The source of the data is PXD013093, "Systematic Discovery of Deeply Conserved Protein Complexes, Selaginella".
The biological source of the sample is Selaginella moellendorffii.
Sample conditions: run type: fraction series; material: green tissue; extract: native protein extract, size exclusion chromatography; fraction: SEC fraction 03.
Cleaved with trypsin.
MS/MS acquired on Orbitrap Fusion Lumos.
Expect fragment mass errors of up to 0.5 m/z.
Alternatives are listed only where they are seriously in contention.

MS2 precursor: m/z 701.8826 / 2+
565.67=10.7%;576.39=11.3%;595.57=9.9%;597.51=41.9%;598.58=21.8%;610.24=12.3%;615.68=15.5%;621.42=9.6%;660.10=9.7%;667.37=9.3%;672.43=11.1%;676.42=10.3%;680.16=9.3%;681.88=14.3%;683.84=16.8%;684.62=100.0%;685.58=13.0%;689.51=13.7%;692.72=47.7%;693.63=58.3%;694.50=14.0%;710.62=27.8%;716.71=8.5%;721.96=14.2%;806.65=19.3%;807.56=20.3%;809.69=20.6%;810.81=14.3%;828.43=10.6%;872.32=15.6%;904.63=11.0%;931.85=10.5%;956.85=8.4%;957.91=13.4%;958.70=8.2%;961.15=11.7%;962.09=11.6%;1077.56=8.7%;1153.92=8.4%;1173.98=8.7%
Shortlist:
1) DDESFVLPVLLR (fairly high)
PTMs: none
Chemical formula: C64H103N15O20
Monoisotopic mass: 1401.7504 Da
Matched intensity: 25%
Bonds covered: 4 of 11
Precursor neutral mass: 1401.751 Da
Residues the ladder does not order: D1-S4, P8-R12
Matched peaks:
597.51	y(5)
710.62	y(6)
809.69	y(7)
956.85	y(8)
576.39	b(5)-H2O
692.72	prec-H2O²⁺
598.58	y(5) 13C